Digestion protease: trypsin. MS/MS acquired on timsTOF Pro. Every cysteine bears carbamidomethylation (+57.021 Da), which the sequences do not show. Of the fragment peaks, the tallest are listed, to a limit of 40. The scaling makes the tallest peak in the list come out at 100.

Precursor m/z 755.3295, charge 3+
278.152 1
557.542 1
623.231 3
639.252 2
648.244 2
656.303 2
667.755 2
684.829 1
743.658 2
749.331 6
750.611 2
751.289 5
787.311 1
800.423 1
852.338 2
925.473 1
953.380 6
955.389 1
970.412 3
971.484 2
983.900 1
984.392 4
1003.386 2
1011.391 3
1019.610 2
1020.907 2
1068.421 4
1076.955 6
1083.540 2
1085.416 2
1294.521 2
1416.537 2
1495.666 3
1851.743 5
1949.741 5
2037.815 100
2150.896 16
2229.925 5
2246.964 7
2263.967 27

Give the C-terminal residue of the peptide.
Lysine, i.e. K.

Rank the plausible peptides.
ILADEKENGPEDTTQDDDMK (confidence 0.99)

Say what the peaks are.
278.152 y2 | 623.231 y5 | 656.303 b12^2 | 667.755 y12-NH3^2 | 749.331 prec-H2O^3 | 751.289 y6 | 852.338 y7 | 953.380 y8 | 983.900 y17^2 | 1068.421 y9 | 1294.521 y11 | 1851.743 y16 | 1949.741 y17-NH3 | 2037.815 y18 | 2150.896 y19 | 2263.967 prec

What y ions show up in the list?
y2, y5, y6, y7, y8, y9, y11, y16, y17, y18 and y19.

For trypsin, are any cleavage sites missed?
1: after K6.

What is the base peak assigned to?
m/z 2037.815 is y18: the last 18 residues (ADEKENGPEDTTQDDDMK), charge 1+.

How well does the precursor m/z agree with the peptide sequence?
We calculate m/z 755.3339, so the error is -5.8 ppm.